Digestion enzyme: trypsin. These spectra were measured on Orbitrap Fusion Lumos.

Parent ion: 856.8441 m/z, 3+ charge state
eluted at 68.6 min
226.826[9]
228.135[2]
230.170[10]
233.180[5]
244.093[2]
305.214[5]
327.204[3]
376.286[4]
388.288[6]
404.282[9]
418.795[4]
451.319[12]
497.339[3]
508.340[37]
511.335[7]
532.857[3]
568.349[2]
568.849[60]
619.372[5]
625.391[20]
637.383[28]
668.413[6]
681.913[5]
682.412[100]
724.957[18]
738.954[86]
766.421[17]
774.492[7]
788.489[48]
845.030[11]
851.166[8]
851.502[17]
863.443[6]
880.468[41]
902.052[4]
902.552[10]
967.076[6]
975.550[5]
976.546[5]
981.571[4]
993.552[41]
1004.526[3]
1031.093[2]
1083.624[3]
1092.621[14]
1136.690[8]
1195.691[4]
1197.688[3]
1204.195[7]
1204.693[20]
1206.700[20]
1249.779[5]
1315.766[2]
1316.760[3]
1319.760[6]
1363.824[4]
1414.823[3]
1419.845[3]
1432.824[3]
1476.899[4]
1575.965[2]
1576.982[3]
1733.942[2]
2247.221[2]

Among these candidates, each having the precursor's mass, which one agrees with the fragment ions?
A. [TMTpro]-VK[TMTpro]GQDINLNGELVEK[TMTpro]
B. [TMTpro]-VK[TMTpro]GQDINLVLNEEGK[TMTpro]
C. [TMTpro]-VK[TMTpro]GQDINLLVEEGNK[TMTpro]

B = [TMTpro]-VK[TMTpro]GQDINLVLNEEGK[TMTpro].

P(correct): 99%
Peak labels: 682.412 [b7++], 738.954 [b8++], 568.849 [b5++], 788.489 [b9++], 880.468 [y5], 993.552 [y6], 508.340 [y2], 637.383 [y3], 625.391 [b6++], 766.421 [y4], 851.502 [p-NH3+++ isotope], 1092.621 [y7], 451.319 [y1], 845.030 [b10++], 404.282 [b1], 851.166 [p-NH3+++], 1136.690 [b5], 511.335 [b4++], 863.443 [y5-NH3], 976.546 [y6-H2O isotope], 305.214 [tag ion], 619.372 [y3-H2O], 975.550 [y6-H2O], 1249.779 [b6], 902.052 [b11++], 418.795 [b2++], 376.286 [a1], 1476.899 [b8], 1363.824 [b7], 1576.982 [b9 isotope], 1432.824 [y10], 327.204 [internal NLV], 1414.823 [y10-H2O], 228.135 [internal IN], 1575.965 [b9], 244.093 [internal QD], 1031.093 [b13++]